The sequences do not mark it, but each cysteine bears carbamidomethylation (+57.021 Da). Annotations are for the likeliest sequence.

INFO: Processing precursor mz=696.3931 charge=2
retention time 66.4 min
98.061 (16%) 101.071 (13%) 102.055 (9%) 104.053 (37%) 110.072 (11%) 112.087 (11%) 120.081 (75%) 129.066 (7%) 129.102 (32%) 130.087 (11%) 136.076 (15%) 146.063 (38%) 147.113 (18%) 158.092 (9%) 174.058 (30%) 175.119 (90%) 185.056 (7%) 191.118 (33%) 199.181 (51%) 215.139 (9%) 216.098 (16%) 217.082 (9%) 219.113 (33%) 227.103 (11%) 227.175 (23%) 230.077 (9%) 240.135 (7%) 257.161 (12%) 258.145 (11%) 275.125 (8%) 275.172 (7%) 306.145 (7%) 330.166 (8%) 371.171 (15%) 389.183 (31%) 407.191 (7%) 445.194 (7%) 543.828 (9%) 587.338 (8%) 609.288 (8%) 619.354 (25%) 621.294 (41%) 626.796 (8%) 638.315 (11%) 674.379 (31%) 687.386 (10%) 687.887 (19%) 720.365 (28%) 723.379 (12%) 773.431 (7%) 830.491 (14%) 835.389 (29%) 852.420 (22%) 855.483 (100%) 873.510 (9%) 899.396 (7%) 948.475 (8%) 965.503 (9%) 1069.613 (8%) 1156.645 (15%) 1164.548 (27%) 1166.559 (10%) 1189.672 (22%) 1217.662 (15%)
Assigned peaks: 175.119 is y1 +R, 619.354 is y5, 543.828 is y9++, 587.338 is y10++ +S, 219.113 is b2 +FA, 306.145 is b3 +S, 407.191 is b4 +T, 773.431 is b7 +IPR, 1217.662 is b11, 158.092 is y1-NH3, 257.161 is y2-NH3, 855.483 is y7-NH3, 1069.613 is y9-NH3, 1156.645 is y10-NH3, 389.183 is b4-H2O, 191.118 is a2, 1189.672 is a11, 687.386 is p-H2O++, 687.887 is p-NH3++, 215.139 is internal TI, 112.087 is immonium R-NH3, 120.081 is immonium F
Leading candidate: FASTIPRPFTVR (90%)
Mods: none
Theoretical neutral mass: 1390.7721 Da
Matched intensity: 44%
Backbone bonds with an ion: 5 of 11
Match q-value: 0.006
Order not fixed by the main ion series: F1-A2, I5-R7, P8-V11

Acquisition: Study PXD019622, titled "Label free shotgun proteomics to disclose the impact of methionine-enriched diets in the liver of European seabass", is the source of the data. The sample under study is from Dicentrarchus labrax. Sample details: material: liver; time: 85 days of feeding. Proteins were proteolysed with trypsin. Acquisition instrument: Q Exactive.